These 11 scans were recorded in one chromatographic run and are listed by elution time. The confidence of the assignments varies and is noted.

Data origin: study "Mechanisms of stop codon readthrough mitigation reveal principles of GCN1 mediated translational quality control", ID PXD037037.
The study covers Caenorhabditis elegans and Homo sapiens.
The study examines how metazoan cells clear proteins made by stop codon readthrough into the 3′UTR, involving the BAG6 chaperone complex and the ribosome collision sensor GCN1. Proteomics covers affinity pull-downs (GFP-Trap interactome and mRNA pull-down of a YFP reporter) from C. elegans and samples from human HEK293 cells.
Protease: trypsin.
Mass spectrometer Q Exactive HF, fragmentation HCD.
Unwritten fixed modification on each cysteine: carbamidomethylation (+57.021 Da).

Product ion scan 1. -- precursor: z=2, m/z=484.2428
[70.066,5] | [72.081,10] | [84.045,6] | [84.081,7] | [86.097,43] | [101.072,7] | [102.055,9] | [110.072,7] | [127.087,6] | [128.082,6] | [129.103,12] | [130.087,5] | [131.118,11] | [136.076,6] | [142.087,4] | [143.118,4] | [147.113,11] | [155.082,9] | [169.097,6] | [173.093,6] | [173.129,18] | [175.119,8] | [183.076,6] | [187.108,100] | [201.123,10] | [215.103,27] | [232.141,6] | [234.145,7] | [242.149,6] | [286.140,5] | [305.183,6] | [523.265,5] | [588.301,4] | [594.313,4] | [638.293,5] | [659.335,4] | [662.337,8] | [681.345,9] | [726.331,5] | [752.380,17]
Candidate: DVASTSTASK with an M+1 precursor - 0.99
Cleavages seen: 6 of 9
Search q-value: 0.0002
Source protein: Bromo domain-containing protein (pbrm-1, G5EEY5)
Taxon: Caenorhabditis elegans
Stretches of unproven order: D1-V2, T5-T7
Peak annotations:
[70.066,5] <?> | [72.081,10] <Imm-V> | [84.045,6] <?> | [84.081,7] <Imm-K-NH3> | [86.097,43] <?> | [101.072,7] <?> | [102.055,9] <?> | [110.072,7] <?> | [127.087,6] <?> | [128.082,6] <?> | [129.103,12] <y(1)-H2O> | [130.087,5] <y(1)-NH3> | [131.118,11] <?> | [136.076,6] <?> | [142.087,4] <?> | [143.118,4] <?> | [147.113,11] <y(1)> | [155.082,9] <internal TA-H2O> | [169.097,6] <?> | [173.093,6] <internal TA> | [173.129,18] <?> | [175.119,8] <?> | [183.076,6] <?> | [187.108,100] <a(2)> | [201.123,10] <?> | [215.103,27] <b(2)> | [232.141,6] <?> | [234.145,7] <y(2)> | [242.149,6] <?> | [286.140,5] <b(3)> | [305.183,6] <y(3)> | [523.265,5] <?> | [588.301,4] <?> | [594.313,4] <y(6)> | [638.293,5] <?> | [659.335,4] <?> | [662.337,8] <?> | [681.345,9] <y(7)> | [726.331,5] <?> | [752.380,17] <y(8)>

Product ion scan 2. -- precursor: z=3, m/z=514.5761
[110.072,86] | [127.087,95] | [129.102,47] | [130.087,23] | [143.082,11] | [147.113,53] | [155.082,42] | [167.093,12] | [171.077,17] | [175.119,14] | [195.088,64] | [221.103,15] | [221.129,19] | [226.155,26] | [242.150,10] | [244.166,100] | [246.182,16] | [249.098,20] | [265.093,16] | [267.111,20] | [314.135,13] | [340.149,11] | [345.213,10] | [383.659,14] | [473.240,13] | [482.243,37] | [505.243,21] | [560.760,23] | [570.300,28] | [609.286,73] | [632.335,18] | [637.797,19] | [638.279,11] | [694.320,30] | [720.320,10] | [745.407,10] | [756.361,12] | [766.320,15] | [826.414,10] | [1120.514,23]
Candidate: GPP(+15.99)GPP(+15.99)GGHGEP(+15.99)GPAGR - 0.55; or GPP(+15.99)GPP(+15.99)GGHGEPGP(+15.99)AGR - 0.20; or another sequence or form - 0.25
The site of the modification is ambiguous.
Peak annotations under the best match:
[110.072,86] <Imm-H> | [127.087,95] <a(2)> | [129.102,47] <?> | [130.087,23] <?> | [143.082,11] <internal P(+15.99)G-CO> | [147.113,53] <?> | [155.082,42] <b(2)> | [167.093,12] <internal GH-CO> | [171.077,17] <internal P(+15.99)G> | [175.119,14] <y(1)> | [195.088,64] <internal GH> | [221.103,15] <?> | [221.129,19] <?> | [226.155,26] <?> | [242.150,10] <?> | [244.166,100] <?> | [246.182,16] <?> | [249.098,20] <?> | [265.093,16] <?> | [267.111,20] <?> | [314.135,13] <?> | [340.149,11] <?> | [345.213,10] <?> | [383.659,14] <?> | [473.240,13] <?> | [482.243,37] <?> | [505.243,21] <?> | [560.760,23] <y(12)^2> | [570.300,28] <y(6)> | [609.286,73] <y(13)^2> | [632.335,18] <?> | [637.797,19] <y(14)^2> | [638.279,11] <?> | [694.320,30] <y(15)^2> | [720.320,10] <?> | [745.407,10] <?> | [756.361,12] <y(8)> | [766.320,15] <?> | [826.414,10] <?> | [1120.514,23] <y(12)>

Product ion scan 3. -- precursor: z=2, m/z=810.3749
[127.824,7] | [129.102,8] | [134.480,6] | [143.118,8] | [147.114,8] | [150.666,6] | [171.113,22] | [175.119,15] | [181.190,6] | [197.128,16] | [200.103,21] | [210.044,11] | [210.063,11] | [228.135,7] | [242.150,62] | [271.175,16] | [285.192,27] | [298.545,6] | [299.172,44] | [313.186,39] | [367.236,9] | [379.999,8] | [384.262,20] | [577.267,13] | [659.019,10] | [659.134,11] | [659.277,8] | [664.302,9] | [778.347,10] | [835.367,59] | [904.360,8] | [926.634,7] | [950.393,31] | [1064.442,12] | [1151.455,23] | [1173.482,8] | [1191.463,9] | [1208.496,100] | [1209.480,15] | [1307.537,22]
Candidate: IGAAVGSNN(+0.98)GNSSSNNR - 0.99
Cleavages seen: 12 of 16
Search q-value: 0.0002
Source protein: RRM domain-containing protein (sup-46, Q9XVS2)
Taxon: Caenorhabditis elegans
Stretches of unproven order: I1-G2, S13-N16
Peak annotations:
[127.824,7] <?> | [129.102,8] <?> | [134.480,6] <?> | [143.118,8] <a(2)> | [147.114,8] <?> | [150.666,6] <?> | [171.113,22] <b(2)> | [175.119,15] <y(1)> | [181.190,6] <?> | [197.128,16] <?> | [200.103,21] <internal GAA> | [210.044,11] <?> | [210.063,11] <?> | [228.135,7] <internal AVG> | [242.150,62] <b(3)> | [271.175,16] <?> | [285.192,27] <a(4)> | [298.545,6] <?> | [299.172,44] <internal GAAV> | [313.186,39] <b(4)> | [367.236,9] <?> | [379.999,8] <?> | [384.262,20] <?> | [577.267,13] <y(5)> | [659.019,10] <?> | [659.134,11] <?> | [659.277,8] <?> | [664.302,9] <y(6)> | [778.347,10] <y(7)> | [835.367,59] <y(8)> | [904.360,8] <?> | [926.634,7] <?> | [950.393,31] <y(9)> | [1064.442,12] <y(10)> | [1151.455,23] <y(11)> | [1173.482,8] <?> | [1191.463,9] <y(12)-NH3> | [1208.496,100] <y(12)> | [1209.480,15] <?> | [1307.537,22] <?>

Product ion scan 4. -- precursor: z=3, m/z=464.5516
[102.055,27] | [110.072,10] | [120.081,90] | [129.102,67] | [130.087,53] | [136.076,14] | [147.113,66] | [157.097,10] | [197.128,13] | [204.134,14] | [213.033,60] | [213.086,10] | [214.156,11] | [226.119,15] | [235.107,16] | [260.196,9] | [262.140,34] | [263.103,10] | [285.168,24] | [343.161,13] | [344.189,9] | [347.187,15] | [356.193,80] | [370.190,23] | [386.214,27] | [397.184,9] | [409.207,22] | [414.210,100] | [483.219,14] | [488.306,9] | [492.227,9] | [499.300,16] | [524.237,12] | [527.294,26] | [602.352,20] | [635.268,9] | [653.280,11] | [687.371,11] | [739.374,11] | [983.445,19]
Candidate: RAGELT(-18.01)EEDFDK - 0.60; or RAGELTE(-18.01)EDFDK - 0.30
The site of the modification is ambiguous.
Source protein: Small ribosomal subunit protein uS13 (rps-18, O18240)
Taxon: Caenorhabditis elegans
Peak annotations under the best match:
[102.055,27] <Imm-E> | [110.072,10] <?> | [120.081,90] <Imm-F> | [129.102,67] <y(1)-H2O> | [130.087,53] <y(1)-NH3> | [136.076,14] <?> | [147.113,66] <y(1)> | [157.097,10] <?> | [197.128,13] <internal LT(-18.01)> | [204.134,14] <?> | [213.033,60] <?> | [213.086,10] <internal T(-18.01)E> | [214.156,11] <?> | [226.119,15] <?> | [235.107,16] <internal DF-CO> | [260.196,9] <?> | [262.140,34] <y(2)> | [263.103,10] <internal DF> | [285.168,24] <b(3)> | [343.161,13] <?> | [344.189,9] <?> | [347.187,15] <?> | [356.193,80] <?> | [370.190,23] <b(7)^2> | [386.214,27] <a(4)> | [397.184,9] <b(4)-NH3> | [409.207,22] <y(3)> | [414.210,100] <b(4)> | [483.219,14] <b(9)-H2O^2> | [488.306,9] <?> | [492.227,9] <b(9)^2> | [499.300,16] <a(5)> | [524.237,12] <y(4)> | [527.294,26] <b(5)> | [602.352,20] <?> | [635.268,9] <y(5)-H2O> | [653.280,11] <y(5)> | [687.371,11] <?> | [739.374,11] <b(7)> | [983.445,19] <b(9)>

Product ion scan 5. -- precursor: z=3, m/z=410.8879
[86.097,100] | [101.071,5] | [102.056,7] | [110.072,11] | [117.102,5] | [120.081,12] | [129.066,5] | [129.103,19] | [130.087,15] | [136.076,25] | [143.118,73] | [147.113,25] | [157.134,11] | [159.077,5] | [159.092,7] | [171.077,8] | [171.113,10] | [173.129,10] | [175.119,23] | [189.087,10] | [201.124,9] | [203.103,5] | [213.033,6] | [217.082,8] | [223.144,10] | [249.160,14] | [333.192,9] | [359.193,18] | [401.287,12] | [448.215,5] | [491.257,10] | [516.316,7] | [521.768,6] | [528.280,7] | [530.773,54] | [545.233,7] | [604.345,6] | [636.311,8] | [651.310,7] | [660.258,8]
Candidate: GLGTRDN(+0.98)DLIR - 0.50; or another sequence or form - 0.50
Peak annotations:
[86.097,100] <Imm-L/I> | [101.071,5] <?> | [102.056,7] <?> | [110.072,11] <?> | [117.102,5] <?> | [120.081,12] <?> | [129.066,5] <?> | [129.103,19] <?> | [130.087,15] <?> | [136.076,25] <?> | [143.118,73] <a(2)> | [147.113,25] <?> | [157.134,11] <?> | [159.077,5] <internal GT> | [159.092,7] <?> | [171.077,8] <?> | [171.113,10] <b(2)> | [173.129,10] <?> | [175.119,23] <y(1)> | [189.087,10] <?> | [201.124,9] <?> | [203.103,5] <?> | [213.033,6] <?> | [217.082,8] <?> | [223.144,10] <?> | [249.160,14] <?> | [333.192,9] <?> | [359.193,18] <?> | [401.287,12] <y(3)> | [448.215,5] <?> | [491.257,10] <?> | [516.316,7] <y(4)> | [521.768,6] <y(9)-H2O^2> | [528.280,7] <?> | [530.773,54] <y(9)^2> | [545.233,7] <?> | [604.345,6] <?> | [636.311,8] <?> | [651.310,7] <?> | [660.258,8] <?>

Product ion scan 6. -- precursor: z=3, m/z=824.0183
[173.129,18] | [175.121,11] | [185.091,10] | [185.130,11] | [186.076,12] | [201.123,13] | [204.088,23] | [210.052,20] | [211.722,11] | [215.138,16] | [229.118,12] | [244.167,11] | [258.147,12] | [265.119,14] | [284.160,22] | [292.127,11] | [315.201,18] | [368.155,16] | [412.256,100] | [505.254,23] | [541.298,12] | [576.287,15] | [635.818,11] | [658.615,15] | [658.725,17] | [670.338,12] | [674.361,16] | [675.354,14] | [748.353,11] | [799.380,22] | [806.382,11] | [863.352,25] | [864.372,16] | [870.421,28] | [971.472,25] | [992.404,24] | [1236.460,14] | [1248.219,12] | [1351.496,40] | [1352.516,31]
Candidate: RGYQAGDDEEDDFTAEEEPPAK with an M+1 precursor - 0.99
Cleavages seen: 13 of 21
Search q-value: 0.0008
Source protein: Cap-specific mRNA (nucleoside-2'-O-)-methyltransferase 1 (cmtr-1, Q9NAA5)
Taxon: Caenorhabditis elegans
Stretches of unproven order: R1-Q4, G6-D8, E10-D11, P20-K22
Peak annotations:
[173.129,18] <?> | [175.121,11] <?> | [185.091,10] <?> | [185.130,11] <?> | [186.076,12] <?> | [201.123,13] <y(2)-NH3> | [204.088,23] <?> | [210.052,20] <?> | [211.722,11] <?> | [215.138,16] <?> | [229.118,12] <?> | [244.167,11] <?> | [258.147,12] <?> | [265.119,14] <?> | [284.160,22] <?> | [292.127,11] <internal YQ> | [315.201,18] <y(3)> | [368.155,16] <?> | [412.256,100] <y(4)> | [505.254,23] <b(4)> | [541.298,12] <y(5)> | [576.287,15] <b(5)> | [635.818,11] <?> | [658.615,15] <?> | [658.725,17] <?> | [670.338,12] <y(6)> | [674.361,16] <?> | [675.354,14] <?> | [748.353,11] <?> | [799.380,22] <y(7)> | [806.382,11] <?> | [863.352,25] <b(8)> | [864.372,16] <?> | [870.421,28] <y(8)> | [971.472,25] <y(9)> | [992.404,24] <b(9)> | [1236.460,14] <b(11)> | [1248.219,12] <?> | [1351.496,40] <b(12)> | [1352.516,31] <?>

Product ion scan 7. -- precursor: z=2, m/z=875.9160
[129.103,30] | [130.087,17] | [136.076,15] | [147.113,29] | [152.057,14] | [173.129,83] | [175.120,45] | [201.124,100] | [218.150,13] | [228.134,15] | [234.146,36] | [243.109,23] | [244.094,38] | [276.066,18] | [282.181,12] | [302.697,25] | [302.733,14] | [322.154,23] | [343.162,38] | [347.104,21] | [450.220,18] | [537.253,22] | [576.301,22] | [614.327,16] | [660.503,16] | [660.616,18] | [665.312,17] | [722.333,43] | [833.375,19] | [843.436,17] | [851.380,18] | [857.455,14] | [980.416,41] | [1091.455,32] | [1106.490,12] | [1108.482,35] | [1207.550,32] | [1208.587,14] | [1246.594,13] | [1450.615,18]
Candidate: SLVDQVQEEGGASSESK with an M+1 precursor - 0.99
Cleavages seen: 11 of 16
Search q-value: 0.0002
Source protein: ILEI/PANDER domain-containing protein (famp-1, Q688B0)
Taxon: Caenorhabditis elegans
Stretches of unproven order: S1-L2, V3-Q5, G11-A12, S14-E15
Peak annotations:
[129.103,30] <y(1)-H2O> | [130.087,17] <y(1)-NH3> | [136.076,15] <?> | [147.113,29] <y(1)> | [152.057,14] <?> | [173.129,83] <a(2)> | [175.120,45] <?> | [201.124,100] <b(2)> | [218.150,13] <?> | [228.134,15] <internal QV> | [234.146,36] <y(2)> | [243.109,23] <?> | [244.094,38] <internal DQ> | [276.066,18] <?> | [282.181,12] <b(3)-H2O> | [302.697,25] <?> | [302.733,14] <?> | [322.154,23] <?> | [343.162,38] <internal VDQ> | [347.104,21] <?> | [450.220,18] <y(4)> | [537.253,22] <y(5)> | [576.301,22] <?> | [614.327,16] <?> | [660.503,16] <?> | [660.616,18] <?> | [665.312,17] <y(7)> | [722.333,43] <y(8)> | [833.375,19] <y(9)-H2O> | [843.436,17] <?> | [851.380,18] <y(9)> | [857.455,14] <?> | [980.416,41] <y(10)> | [1091.455,32] <y(11)-NH3> | [1106.490,12] <?> | [1108.482,35] <y(11)> | [1207.550,32] <y(12)> | [1208.587,14] <?> | [1246.594,13] <?> | [1450.615,18] <?>

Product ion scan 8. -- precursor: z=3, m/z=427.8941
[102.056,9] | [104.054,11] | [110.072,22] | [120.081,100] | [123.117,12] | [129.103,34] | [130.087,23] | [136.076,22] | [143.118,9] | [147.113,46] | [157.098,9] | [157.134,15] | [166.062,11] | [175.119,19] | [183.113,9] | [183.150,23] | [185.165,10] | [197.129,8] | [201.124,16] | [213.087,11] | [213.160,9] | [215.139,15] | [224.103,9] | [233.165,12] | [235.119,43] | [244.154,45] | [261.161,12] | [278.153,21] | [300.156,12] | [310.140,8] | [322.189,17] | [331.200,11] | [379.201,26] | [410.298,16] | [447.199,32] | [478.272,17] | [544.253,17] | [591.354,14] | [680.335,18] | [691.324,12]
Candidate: PHPDPFLVTMK - 0.99
Cleavages seen: 8 of 10
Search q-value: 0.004
Source protein: R151.8A protein (R151.8A, G5EG26)
Taxon: Caenorhabditis elegans
Stretches of unproven order: P1-H2, P3-D4
Peak annotations:
[102.056,9] <?> | [104.054,11] <Imm-M> | [110.072,22] <Imm-H> | [120.081,100] <Imm-F> | [123.117,12] <?> | [129.103,34] <y(1)-H2O> | [130.087,23] <y(1)-NH3> | [136.076,22] <?> | [143.118,9] <?> | [147.113,46] <y(1)> | [157.098,9] <?> | [157.134,15] <?> | [166.062,11] <?> | [175.119,19] <?> | [183.113,9] <internal VT-H2O> | [183.150,23] <?> | [185.165,10] <internal LV-CO> | [197.129,8] <?> | [201.124,16] <internal VT> | [213.087,11] <internal PD> | [213.160,9] <internal LV> | [215.139,15] <?> | [224.103,9] <b(4)^2> | [233.165,12] <internal FL-CO> | [235.119,43] <b(2)> | [244.154,45] <?> | [261.161,12] <internal FL> | [278.153,21] <y(2)> | [300.156,12] <?> | [310.140,8] <internal PDP> | [322.189,17] <?> | [331.200,11] <?> | [379.201,26] <y(3)> | [410.298,16] <?> | [447.199,32] <b(4)> | [478.272,17] <y(4)> | [544.253,17] <b(5)> | [591.354,14] <y(5)> | [680.335,18] <?> | [691.324,12] <b(6)>

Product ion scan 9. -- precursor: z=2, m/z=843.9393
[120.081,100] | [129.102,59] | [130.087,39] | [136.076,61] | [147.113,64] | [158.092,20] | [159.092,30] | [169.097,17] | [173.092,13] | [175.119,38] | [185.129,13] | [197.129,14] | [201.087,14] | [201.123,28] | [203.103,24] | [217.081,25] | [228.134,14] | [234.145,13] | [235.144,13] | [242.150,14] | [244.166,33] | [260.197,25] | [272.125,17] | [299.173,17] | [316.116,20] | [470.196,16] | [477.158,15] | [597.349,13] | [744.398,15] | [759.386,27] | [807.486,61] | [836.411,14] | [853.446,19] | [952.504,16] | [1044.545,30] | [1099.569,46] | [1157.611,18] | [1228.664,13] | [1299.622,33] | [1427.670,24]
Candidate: ASNNTVFVAAYNSISK with an M+1 precursor - 0.65; or another sequence or form - 0.35
Peak annotations:
[120.081,100] <Imm-F> | [129.102,59] <y(1)-H2O> | [130.087,39] <y(1)-NH3> | [136.076,61] <Imm-Y> | [147.113,64] <y(1)> | [158.092,20] <?> | [159.092,30] <?> | [169.097,17] <?> | [173.092,13] <?> | [175.119,38] <?> | [185.129,13] <?> | [197.129,14] <?> | [201.087,14] <?> | [201.123,28] <?> | [203.103,24] <?> | [217.081,25] <?> | [228.134,14] <?> | [234.145,13] <y(2)> | [235.144,13] <?> | [242.150,14] <internal VAA> | [244.166,33] <?> | [260.197,25] <?> | [272.125,17] <?> | [299.173,17] <?> | [316.116,20] <?> | [470.196,16] <b(5)-H2O> | [477.158,15] <?> | [597.349,13] <?> | [744.398,15] <?> | [759.386,27] <?> | [807.486,61] <?> | [836.411,14] <y(8)-NH3> | [853.446,19] <y(8)> | [952.504,16] <y(9)> | [1044.545,30] <?> | [1099.569,46] <y(10)> | [1157.611,18] <?> | [1228.664,13] <?> | [1299.622,33] <?> | [1427.670,24] <?>

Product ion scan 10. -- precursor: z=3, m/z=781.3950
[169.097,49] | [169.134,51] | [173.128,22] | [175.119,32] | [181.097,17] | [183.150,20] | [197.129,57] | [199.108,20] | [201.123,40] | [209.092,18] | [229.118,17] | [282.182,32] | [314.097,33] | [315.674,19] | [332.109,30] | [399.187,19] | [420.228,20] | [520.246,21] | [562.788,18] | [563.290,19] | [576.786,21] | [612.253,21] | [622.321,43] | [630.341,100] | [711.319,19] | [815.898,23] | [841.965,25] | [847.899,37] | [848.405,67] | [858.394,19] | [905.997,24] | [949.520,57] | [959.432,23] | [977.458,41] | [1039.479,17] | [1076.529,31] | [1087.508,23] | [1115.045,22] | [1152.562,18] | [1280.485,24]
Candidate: LGPNENEREIIVESMPVQMR with an M+1 precursor - 0.90
Cleavages seen: 7 of 19
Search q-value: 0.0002
Stretches of unproven order: L1-E9, S14-M15, P16-M19
Peak annotations:
[169.097,49] <?> | [169.134,51] <?> | [173.128,22] <?> | [175.119,32] <y(1)> | [181.097,17] <?> | [183.150,20] <?> | [197.129,57] <?> | [199.108,20] <?> | [201.123,40] <?> | [209.092,18] <?> | [229.118,17] <?> | [282.182,32] <?> | [314.097,33] <?> | [315.674,19] <y(5)^2> | [332.109,30] <?> | [399.187,19] <?> | [420.228,20] <?> | [520.246,21] <b(9)^2> | [562.788,18] <?> | [563.290,19] <?> | [576.786,21] <b(10)^2> | [612.253,21] <?> | [622.321,43] <?> | [630.341,100] <y(5)> | [711.319,19] <?> | [815.898,23] <?> | [841.965,25] <?> | [847.899,37] <b(15)-NH3^2> | [848.405,67] <y(7)> | [858.394,19] <?> | [905.997,24] <?> | [949.520,57] <?> | [959.432,23] <?> | [977.458,41] <y(8)> | [1039.479,17] <b(9)> | [1076.529,31] <y(9)> | [1087.508,23] <?> | [1115.045,22] <?> | [1152.562,18] <b(10)> | [1280.485,24] <?>

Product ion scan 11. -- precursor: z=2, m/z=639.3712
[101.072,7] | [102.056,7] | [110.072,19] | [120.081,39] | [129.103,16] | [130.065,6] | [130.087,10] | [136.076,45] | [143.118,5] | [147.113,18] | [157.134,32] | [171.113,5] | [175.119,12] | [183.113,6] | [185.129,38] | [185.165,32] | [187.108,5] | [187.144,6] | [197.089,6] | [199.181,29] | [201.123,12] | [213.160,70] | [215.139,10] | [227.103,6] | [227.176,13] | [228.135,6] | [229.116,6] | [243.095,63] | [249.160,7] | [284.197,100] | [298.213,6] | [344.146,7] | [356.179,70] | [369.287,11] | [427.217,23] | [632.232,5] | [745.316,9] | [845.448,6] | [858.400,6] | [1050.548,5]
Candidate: none found